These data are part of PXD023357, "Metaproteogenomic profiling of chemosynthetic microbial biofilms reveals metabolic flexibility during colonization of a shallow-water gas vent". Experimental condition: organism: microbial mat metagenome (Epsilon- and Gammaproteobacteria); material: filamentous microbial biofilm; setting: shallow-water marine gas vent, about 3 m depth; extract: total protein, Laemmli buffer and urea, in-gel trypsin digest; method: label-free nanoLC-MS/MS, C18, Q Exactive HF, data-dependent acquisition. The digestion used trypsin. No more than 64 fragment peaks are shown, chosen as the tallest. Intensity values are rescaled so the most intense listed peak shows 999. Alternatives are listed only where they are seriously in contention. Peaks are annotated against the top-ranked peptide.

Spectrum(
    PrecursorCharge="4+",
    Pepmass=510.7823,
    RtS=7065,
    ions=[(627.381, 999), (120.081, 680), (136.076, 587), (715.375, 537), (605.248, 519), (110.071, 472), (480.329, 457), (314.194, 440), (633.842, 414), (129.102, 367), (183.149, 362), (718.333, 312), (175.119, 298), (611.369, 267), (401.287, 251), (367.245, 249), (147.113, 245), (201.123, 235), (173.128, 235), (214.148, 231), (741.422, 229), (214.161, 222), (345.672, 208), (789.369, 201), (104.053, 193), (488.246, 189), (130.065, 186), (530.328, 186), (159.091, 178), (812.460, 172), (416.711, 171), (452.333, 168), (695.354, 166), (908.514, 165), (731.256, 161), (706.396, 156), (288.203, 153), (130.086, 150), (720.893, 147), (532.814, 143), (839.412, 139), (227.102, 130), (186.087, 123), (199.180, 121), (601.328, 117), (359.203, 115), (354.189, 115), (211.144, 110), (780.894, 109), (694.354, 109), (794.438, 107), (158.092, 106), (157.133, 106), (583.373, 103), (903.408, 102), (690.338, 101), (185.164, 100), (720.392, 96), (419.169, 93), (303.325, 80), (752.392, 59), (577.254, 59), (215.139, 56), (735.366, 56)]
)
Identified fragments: y1 = 175.12; y3 = 359.20; y4 = 488.25; y5 = 601.33; y8 = 908.51; y9^2+ = 532.81; y11^2+ = 633.84; y12^2+ = 715.38; y13^2+ = 780.89; b3 = 367.25; b4 = 480.33; b5 = 611.37; b12^2+ = 720.39; y1-NH3 = 158.09; y7-NH3 = 794.44; a4 = 452.33; a5 = 583.37; imm. M = 104.05; imm. Y = 136.08; b12^2+ 13C = 720.89
Proposed peptides:
* RPLIMYSDRPPLLESPR	99%
PTMs: none | Theoretical neutral mass: 2039.0986 Da | Precursor error: +0.7 ppm | Matched intensity: 32% | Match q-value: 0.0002 | Residues the ladder does not order: R1-L3, S7-D8, P10-L12, S15-P16